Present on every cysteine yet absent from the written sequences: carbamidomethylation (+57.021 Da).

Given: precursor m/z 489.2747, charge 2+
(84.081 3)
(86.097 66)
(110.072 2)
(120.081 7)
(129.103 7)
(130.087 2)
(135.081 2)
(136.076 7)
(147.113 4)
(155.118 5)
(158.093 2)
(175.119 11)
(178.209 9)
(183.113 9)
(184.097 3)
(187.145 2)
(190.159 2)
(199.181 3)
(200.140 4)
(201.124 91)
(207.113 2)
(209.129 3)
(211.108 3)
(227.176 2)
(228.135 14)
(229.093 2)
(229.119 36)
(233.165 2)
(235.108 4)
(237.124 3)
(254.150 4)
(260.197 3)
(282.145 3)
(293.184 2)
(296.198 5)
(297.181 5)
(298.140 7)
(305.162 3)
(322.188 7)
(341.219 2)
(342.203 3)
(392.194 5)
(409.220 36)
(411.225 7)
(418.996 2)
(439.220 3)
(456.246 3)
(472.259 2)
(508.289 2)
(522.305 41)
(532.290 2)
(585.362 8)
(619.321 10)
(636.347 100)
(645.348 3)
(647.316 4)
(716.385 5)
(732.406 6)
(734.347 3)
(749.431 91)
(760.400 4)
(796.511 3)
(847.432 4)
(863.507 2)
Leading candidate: N(+0.98)LLNISFR (0.99)
Modifications: deamidation on N1
Theoretical neutral mass: 976.5342 Da
Explained intensity: 79%
Order taken from the database: N1-L2
Fragment ions: 175.119 (y1), 322.188 (y2), 409.220 (y3), 522.305 (y4), 636.347 (y5), 749.431 (y6), 229.119 (b2), 342.203 (b3), 456.246 (b4), 158.093 (y1-NH3), 305.162 (y2-NH3), 392.194 (y3-NH3), 619.321 (y5-NH3), 732.406 (y6-NH3), 211.108 (b2-H2O), 439.220 (b4-NH3), 201.124 (a2), 199.181 (internal LL-CO), 200.140 (internal LN-CO), 207.113 (internal SF-CO), 227.176 (internal LL), 228.135 (internal LN), 235.108 (internal SF), 341.219 (internal LLN), 86.097 (immonium L/I), 120.081 (immonium F)

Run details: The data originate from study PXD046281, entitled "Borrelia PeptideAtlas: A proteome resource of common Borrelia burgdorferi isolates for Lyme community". The specimen is from Borreliella burgdorferi. Recorded for this sample: run type: fraction series; strain: B31-5A4; extract: total proteome, high pH reversed-phase fractionation; fraction: fraction 10.